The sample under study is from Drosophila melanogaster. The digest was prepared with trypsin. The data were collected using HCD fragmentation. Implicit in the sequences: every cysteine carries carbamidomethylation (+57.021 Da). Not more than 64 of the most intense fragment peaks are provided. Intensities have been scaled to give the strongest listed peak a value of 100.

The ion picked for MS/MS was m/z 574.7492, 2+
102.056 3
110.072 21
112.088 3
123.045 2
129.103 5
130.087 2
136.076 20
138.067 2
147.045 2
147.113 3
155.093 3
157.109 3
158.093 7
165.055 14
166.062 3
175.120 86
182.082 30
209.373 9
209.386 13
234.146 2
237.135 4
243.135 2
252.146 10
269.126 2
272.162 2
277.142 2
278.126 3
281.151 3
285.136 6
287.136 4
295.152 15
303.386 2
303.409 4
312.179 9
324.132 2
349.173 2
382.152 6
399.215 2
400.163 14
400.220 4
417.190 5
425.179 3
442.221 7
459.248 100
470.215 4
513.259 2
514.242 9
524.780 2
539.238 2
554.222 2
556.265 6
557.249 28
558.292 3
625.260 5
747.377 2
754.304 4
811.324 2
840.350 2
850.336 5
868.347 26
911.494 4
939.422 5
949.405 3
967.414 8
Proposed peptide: GEHTEAEGGVY
Assignment confidence: 0.99
Elemental formula: C48H69N13O20
Monoisotopic mass: 1147.4782 Da
Precursor error: +4.9 ppm
Explained intensity: 25%
Taxon: Drosophila melanogaster
Peak annotations: y1+ 182.08, b9+ 868.35, imm H 110.07, imm Y 136.08, b10+ 967.41, b9-H2O+ 850.34, a10+ 939.42, b6+ 625.26, b7+ 754.30, b10-H2O+ 949.41, imm E 102.06, b4+ 425.18, y2+ 281.15, b5+ 554.22, b3+ 324.13, b8+ 811.32, a9+ 840.35